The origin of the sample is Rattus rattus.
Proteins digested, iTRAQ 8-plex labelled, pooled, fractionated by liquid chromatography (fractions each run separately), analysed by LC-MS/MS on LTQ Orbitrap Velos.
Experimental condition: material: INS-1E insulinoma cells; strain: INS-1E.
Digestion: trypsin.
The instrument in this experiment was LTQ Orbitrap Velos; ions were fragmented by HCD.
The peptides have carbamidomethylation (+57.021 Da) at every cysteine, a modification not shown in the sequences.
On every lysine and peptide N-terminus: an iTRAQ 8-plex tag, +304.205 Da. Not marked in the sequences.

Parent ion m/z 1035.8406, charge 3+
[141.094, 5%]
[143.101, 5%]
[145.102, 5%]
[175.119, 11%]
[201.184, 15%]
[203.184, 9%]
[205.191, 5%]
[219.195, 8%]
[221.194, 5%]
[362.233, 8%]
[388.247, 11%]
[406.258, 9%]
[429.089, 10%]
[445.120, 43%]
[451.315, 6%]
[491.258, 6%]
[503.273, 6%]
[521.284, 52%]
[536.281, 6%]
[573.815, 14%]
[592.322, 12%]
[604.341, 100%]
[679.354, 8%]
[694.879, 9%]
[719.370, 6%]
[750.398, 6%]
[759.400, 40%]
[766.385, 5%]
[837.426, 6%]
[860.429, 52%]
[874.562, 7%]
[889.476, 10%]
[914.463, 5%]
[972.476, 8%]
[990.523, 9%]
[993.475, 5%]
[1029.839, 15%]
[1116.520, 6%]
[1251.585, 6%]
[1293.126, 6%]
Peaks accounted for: {"y1": 175.12, "y5": 491.26, "y6": 604.34, "y7": 719.37, "y9": 889.48, "y10": 990.52, "y11 2+": 573.82, "y13 2+": 694.88, "y14 2+": 759.40, "y16 2+": 860.43, "y25 2+": 1293.13, "b1": 406.26, "b2": 521.28, "b3": 592.32, "b4": 679.35, "b5": 766.39, "b6": 837.43, "b21 2+": 1251.59, "y14-H2O 2+": 750.40, "b2-H2O": 503.27, "b8-H2O": 993.48, "p-H2O 3+": 1029.84}
Ranking: {"TDASSASSFLDSDELERTGIDLGTTGR": 0.99}
Formula: C121[13C]7H209N36[15N]O52 | Mass error: -1.7 ppm | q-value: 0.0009 | Protein: RNA-binding protein 39 (Rbm39, Q5BJP4) | Residues: 330-356 | Measured neutral mass: 3104.500 Da